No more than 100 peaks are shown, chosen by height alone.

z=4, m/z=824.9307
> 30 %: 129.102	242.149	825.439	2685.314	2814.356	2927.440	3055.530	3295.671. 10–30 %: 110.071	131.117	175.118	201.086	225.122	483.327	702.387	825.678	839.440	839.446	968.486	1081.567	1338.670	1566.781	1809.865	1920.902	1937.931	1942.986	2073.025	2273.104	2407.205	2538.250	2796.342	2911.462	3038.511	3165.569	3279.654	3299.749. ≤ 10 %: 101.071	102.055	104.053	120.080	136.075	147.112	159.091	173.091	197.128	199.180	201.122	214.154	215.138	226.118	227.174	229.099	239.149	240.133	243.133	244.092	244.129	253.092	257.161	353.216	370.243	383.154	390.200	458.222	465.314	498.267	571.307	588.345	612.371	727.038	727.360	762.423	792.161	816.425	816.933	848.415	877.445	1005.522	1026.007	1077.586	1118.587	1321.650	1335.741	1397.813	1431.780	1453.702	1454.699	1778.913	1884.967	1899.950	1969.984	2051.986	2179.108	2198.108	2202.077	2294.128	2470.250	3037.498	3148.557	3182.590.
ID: IQKLEFMLDKLQNEIDQELEHNNSLVR
How sure: 99%
Modified residues: none; Elemental formula: C143H234N40O47S; Error: +2.0 ppm; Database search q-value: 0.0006; From protein: PDZ domain-containing protein 8 (PDZD8, Q8NEN9); Organism: Homo sapiens; Measured neutral mass: 3295.694 Da; Residues whose order the peaks leave open: I1-Q2, Q17-E18, N23-V26
Fragment ions:
| m/z | ion |
|---|---|
| 3055.530 | y25 |
| 2927.440 | y24 |
| 2814.356 | y23 |
| 242.149 | b2 |
| 2685.314 | y22 |
| 3165.569 | y26-H2O |
| 1809.865 | y15 |
| 175.118 | y1 |
| 1937.931 | y16 |
| 839.446 | y7 |
| 2407.205 | y20 |
| 2538.250 | y21 |
| 1081.567 | y9 |
| 1566.781 | y13 |
| 2796.342 | y23-H2O |
| 225.122 | b2-NH3 |
| 1920.902 | y16-NH3 |
| 1338.670 | y11 |
| 110.071 | imm H |
| 702.387 | y6 |
| 483.327 | b4 |
| 968.486 | y8 |
| 1321.650 | y11-NH3 |
| 120.080 | imm F |
| 2294.128 | y19 |
| 102.055 | imm E |
| 370.243 | b3 |
| 1026.007 | y17++ |
| 215.138 | int(LE-CO) |
| 848.415 | y14++ |
| 2179.108 | y18 |
| 612.371 | b5 |
| 257.161 | y2-NH3 |
| 588.345 | y5 |
| 1118.587 | b9 |
| 243.133 | int(LE) |
| 465.314 | b4-H2O |
| 101.071 | imm Q |
| 244.092 | int(NE) |
| 201.122 | int(SL) |
| 390.200 | int(LEF) |
| 104.053 | imm M |
| 2198.108 | b18-H2O |
| 727.038 | y18+++ |
| 353.216 | b3-NH3 |
| 244.129 | int(DK) |
| 214.154 | a2 |
| 1453.702 | y12 |

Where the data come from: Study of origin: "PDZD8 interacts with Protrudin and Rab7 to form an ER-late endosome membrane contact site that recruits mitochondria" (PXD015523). This sample is of Homo sapiens origin. Experimental condition: strain: HCT116; material: cells; treatment: DSP crosslinking; extract: immunoprecipitation, on-bead tryptic digest. Enzyme used for proteolysis: trypsin. Recorded on Q Exactive Plus. Peaks come from MaxQuant's processed lists, in which most multiply charged fragments are given as 1+.